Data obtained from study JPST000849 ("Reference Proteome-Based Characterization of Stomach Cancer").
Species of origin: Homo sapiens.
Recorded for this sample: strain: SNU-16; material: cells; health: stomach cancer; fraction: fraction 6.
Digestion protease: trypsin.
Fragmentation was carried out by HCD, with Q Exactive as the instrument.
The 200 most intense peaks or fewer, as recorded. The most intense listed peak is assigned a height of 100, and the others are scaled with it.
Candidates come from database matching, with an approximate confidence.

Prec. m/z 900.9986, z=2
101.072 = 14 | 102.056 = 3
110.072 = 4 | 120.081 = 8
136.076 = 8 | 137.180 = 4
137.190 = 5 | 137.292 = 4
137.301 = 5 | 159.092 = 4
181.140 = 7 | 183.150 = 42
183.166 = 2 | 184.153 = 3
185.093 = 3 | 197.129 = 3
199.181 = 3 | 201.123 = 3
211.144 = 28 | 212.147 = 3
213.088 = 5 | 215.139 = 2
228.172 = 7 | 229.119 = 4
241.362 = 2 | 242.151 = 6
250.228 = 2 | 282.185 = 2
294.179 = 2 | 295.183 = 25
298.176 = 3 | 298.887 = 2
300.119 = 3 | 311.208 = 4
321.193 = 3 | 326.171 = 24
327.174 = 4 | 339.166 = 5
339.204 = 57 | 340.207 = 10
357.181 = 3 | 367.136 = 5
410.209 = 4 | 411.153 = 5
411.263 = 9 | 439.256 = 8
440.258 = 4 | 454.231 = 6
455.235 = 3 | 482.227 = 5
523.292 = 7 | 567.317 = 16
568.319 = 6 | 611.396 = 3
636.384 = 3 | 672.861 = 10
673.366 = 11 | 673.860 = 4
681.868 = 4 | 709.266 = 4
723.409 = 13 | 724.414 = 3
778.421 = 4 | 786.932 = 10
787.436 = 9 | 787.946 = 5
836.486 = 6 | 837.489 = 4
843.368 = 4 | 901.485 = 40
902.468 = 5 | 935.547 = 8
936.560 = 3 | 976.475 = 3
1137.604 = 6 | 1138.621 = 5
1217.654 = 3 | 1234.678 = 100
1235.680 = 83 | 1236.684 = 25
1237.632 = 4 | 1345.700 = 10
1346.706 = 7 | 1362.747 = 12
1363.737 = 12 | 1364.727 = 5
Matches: {"LDPIQPSDVLSLLDNR[Label:13C(6)]": "99%"}
Precursor error: +5.7 ppm
Explained intensity: 76%
Protein's organism: Homo sapiens
Marked peaks:
* 101.07 = immonium Q
* 181.14 = y1
* 183.15 = internal PI-CO
* 184.15 = internal PI-CO 13C
* 185.09 = internal PS
* 201.12 = a2
* 211.14 = internal PI
* 212.15 = internal PI 13C
* 213.09 = internal DP
* 229.12 = b2
* 242.15 = internal IQ
* 295.18 = y2
* 298.18 = a3
* 300.12 = internal PSD
* 326.17 = b3
* 327.17 = b3 13C
* 339.20 = internal PIQ
* 340.21 = internal PIQ 13C
* 410.21 = y3
* 411.26 = a4
* 439.26 = b4
* 440.26 = b4 13C
* 454.23 = internal DPIQ
* 455.24 = internal DPIQ 13C
* 523.29 = y4
* 567.32 = b5
* 568.32 = b5 13C
* 636.38 = y5
* 672.86 = y12-H2O++
* 673.37 = y12-NH3++
* 681.87 = y12++
* 723.41 = y6
* 724.41 = y6 13C
* 778.42 = y14-NH3++
* 786.93 = y14++
* 787.44 = y14++ 13C
* 836.49 = y7
* 837.49 = y7 13C
* 935.55 = y8
* 1137.60 = y10
* 1217.65 = y11-NH3
* 1234.68 = y11
* 1235.68 = y11 13C
* 1236.68 = y11 13C2
* 1345.70 = y12-NH3
* 1346.71 = y12-NH3 13C
* 1362.75 = y12